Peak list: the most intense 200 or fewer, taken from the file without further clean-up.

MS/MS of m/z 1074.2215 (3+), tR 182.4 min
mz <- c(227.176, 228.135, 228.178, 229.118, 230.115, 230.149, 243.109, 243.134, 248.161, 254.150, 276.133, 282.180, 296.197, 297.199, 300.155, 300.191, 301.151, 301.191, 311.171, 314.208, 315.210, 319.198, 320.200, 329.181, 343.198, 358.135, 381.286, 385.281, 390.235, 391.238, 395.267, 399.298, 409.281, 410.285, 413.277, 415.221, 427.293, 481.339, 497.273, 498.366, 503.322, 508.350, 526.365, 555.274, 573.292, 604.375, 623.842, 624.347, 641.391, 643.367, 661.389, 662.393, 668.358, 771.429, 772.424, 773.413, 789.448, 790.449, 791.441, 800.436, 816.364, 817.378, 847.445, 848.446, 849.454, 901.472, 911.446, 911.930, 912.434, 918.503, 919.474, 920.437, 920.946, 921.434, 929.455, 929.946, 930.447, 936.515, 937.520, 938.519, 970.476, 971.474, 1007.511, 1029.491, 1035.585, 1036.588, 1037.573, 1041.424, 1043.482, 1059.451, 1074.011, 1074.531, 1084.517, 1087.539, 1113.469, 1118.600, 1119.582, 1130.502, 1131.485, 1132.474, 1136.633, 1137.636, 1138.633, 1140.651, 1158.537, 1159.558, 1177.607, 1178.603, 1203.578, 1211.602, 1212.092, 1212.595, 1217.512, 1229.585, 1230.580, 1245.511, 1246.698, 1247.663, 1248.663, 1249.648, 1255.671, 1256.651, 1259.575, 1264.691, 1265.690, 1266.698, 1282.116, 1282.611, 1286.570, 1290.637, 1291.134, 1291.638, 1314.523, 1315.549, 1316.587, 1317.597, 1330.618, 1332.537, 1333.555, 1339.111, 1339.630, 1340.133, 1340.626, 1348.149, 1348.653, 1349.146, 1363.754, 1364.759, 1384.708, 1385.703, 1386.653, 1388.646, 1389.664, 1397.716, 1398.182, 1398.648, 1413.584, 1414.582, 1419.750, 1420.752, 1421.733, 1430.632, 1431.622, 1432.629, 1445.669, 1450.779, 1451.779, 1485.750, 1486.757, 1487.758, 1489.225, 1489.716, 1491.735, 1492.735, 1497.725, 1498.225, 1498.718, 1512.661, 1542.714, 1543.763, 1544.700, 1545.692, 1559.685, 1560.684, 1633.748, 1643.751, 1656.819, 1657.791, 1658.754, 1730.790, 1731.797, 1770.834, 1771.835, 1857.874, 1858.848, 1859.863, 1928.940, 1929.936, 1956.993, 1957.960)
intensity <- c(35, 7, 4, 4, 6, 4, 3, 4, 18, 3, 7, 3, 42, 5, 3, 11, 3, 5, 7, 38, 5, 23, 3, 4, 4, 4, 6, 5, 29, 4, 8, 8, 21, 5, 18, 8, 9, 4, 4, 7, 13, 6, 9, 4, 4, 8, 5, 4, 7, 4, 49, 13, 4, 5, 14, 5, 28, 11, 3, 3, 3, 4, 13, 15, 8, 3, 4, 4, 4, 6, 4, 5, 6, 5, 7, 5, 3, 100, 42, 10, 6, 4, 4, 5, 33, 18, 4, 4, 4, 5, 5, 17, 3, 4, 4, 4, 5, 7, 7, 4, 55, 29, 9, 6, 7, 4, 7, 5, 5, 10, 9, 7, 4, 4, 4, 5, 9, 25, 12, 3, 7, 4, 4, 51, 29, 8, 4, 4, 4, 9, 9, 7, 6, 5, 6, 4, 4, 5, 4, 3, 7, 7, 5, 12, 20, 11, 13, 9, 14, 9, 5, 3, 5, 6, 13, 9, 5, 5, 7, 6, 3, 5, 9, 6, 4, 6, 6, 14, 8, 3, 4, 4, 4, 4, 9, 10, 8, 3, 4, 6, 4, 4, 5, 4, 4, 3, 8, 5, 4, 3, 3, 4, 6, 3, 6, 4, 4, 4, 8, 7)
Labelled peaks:
248.161: y2 +TK
319.198: y3 +A
390.235: y4 +A
503.322: y5 +L
661.389: y7 +GT
789.448: y8 +Q
936.515: y9 +F
1035.585: y10 +V
1136.633: y11 +T
1264.691: y12 +Q
1363.754: y13 +V
1450.779: y14 +S
1211.602: y23++
1290.637: y25++ +SA
1348.149: y26++ +D
227.176: b2 +LL
314.208: b3 +S
427.293: b4 +L
526.365: b5 +V
641.391: b6 +D
1255.671: b12
1384.708: b13 +E
1485.750: b14 +T
1656.819: b16 +GN
929.455: b18++ +NS
230.149: y2-H2O
301.191: y3-H2O
772.424: y8-NH3
918.503: y9-H2O
1247.663: y12-NH3
623.842: y12-H2O++
1282.116: y25-NH3++
1339.630: y26-NH3++
1489.225: y29-NH3++
296.197: b3-H2O
409.281: b4-H2O
508.350: b5-H2O
970.476: b19-NH3++
399.298: a4
498.366: a5
228.135: int. VQ
230.115: int. QT
276.133: int. FQ
282.180: int. SLV-H2O
300.191: int. SLV
301.151: int. NSV
311.171: int. VQT-H2O
329.181: int. VQT
343.198: int. GTLA
413.277: int. LSLV
415.221: int. SLVD
228.178: b2 13C
297.199: b3-H2O 13C
315.210: b3 13C
320.200: y3 13C
391.238: y4 13C
410.285: b4-H2O 13C
624.347: y12-H2O++ 13C
662.393: y7 13C
790.449: y8 13C
937.520: y9 13C
938.519: y9 13C2
1036.588: y10 13C
1137.636: y11 13C
1138.633: y11 13C2
1248.663: y12-NH3 13C
1265.690: y12 13C
1266.698: y12 13C2
1282.611: y25-NH3++ 13C
1291.134: y25++ 13C
1291.638: y25++ 13C2
1340.133: y26-NH3++ 13C
1340.626: y26-NH3++ 13C2
1348.653: y26++ 13C
1349.146: y26++ 13C2
1364.759: y13 13C
1385.703: b13 13C
1451.779: y14 13C
1486.757: b14 13C
1487.758: b14 13C2
1489.716: y29-NH3++ 13C
Peptide call: LLSLVDSAGQRDETGNNSVQTVFQGTLAATK 99%
Mods: none; Theoretical neutral mass: 3219.6371 Da; Protein's organism: Homo sapiens; Observed mass: 3219.643 Da

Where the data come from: Organism(s): Homo sapiens. Conditions of this sample: material: cell line; strain: OVCAR5. Proteins were cut into peptides with trypsin. The data were collected using HCD fragmentation.